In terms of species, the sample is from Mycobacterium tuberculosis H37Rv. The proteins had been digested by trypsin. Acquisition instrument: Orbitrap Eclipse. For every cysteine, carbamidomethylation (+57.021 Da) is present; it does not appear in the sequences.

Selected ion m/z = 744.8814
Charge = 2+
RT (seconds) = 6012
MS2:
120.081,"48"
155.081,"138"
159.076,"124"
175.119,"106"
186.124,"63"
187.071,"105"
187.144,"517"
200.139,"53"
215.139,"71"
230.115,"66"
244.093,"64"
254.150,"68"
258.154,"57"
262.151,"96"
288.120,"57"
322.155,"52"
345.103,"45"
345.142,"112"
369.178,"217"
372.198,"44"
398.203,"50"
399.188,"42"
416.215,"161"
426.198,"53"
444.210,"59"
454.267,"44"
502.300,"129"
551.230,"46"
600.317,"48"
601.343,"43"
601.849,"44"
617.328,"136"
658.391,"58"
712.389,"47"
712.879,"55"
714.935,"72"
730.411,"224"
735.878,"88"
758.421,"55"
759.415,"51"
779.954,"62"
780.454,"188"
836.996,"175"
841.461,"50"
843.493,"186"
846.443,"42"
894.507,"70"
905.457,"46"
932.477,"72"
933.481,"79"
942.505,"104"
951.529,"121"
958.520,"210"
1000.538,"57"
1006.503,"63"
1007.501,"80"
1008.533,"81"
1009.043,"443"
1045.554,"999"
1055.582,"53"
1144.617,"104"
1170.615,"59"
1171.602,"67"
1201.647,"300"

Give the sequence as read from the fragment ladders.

Neutral mass 1487.748 Da (precursor m/z 744.8814, 2+).

Take water plus a proton (19.018) as the start and read the y series from the C-terminus:
y1 175.119: +156.101 = R
y 502.300: +327.181 = an unread stretch
y 617.328: +115.028 = D
y 730.411: +113.083 = L/I
y 843.493: +113.082 = L/I
y 958.520: +115.027 = D
y 1045.554: +87.034 = S
y 1144.617: +99.063 = V
y 1201.647: +57.030 = G
MH+ minus the last y ion: 287.11 = a gap (could be T + W, in either order)

b series, reading in from the N-terminus, initial value a proton (1.007):
b2 159.076: +158.069 = a gap (could be A + S, or G + T, in either order)
b3 288.120: +129.044 = E
b4 345.142: +57.022 = G
b5 444.210: +99.068 = V

Result: [158.069 Da]EGVSDLLD[327.181 Da]R, incomplete where a mass is shown. I and L are not distinguished.

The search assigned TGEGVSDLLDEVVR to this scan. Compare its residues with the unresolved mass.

The gap of 158.069 is TG, calculated 158.069.
The gap of 327.181 is EVV, calculated 327.179.
Peptide mass: 1487.747 Da (calculated).

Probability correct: 0.99
Peak assignments: b2 = 159.076, y1 = 175.119, internal GE = 187.071, internal GEG = 244.093, b3 = 288.120, b4 = 345.142, a5 = 416.215, b5-H2O = 426.198, b5 = 444.210, y4 = 502.300, y5 = 617.328, y6 = 730.411, precursor-H2O^2 = 735.878, y7 = 843.493, y8 = 958.520, y9 = 1045.554, y10 = 1144.617, y11 = 1201.647